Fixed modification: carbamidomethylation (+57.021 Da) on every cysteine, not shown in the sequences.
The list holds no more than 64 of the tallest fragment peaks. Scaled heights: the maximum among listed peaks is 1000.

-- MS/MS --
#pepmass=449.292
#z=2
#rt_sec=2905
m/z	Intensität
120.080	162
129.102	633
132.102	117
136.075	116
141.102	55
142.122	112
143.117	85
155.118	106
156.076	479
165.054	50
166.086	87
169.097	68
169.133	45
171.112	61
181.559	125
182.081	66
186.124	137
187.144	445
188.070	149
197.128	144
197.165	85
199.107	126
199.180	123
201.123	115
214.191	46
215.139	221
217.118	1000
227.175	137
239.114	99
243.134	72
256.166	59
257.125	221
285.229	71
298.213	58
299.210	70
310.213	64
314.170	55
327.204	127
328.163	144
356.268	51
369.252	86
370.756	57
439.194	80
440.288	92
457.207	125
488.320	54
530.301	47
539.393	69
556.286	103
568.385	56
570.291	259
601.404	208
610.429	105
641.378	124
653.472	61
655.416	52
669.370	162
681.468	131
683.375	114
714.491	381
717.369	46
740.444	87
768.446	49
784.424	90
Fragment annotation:
| m/z | ion |
|---|---|
| 217.12 | y(2) |
| 539.39 | b(5) |
| 610.43 | b(6) |
| 681.47 | b(7) |
| 199.11 | y(2)-H2O |
| 214.19 | a(2) |
| 653.47 | a(7) |
| 440.29 | parent-H2O^2+ |
Top candidate: KILLAAAPT [0.60]

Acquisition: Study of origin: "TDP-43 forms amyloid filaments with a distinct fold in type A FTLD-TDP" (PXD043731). Sample source (organism): Homo sapiens. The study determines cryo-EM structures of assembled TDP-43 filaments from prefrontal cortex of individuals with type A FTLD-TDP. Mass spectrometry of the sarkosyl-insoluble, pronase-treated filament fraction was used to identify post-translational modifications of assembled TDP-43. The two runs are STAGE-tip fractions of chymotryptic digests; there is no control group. Peptides were generated by digestion with chymotrypsin. Mass spectrometer Orbitrap Eclipse, fragmentation HCD.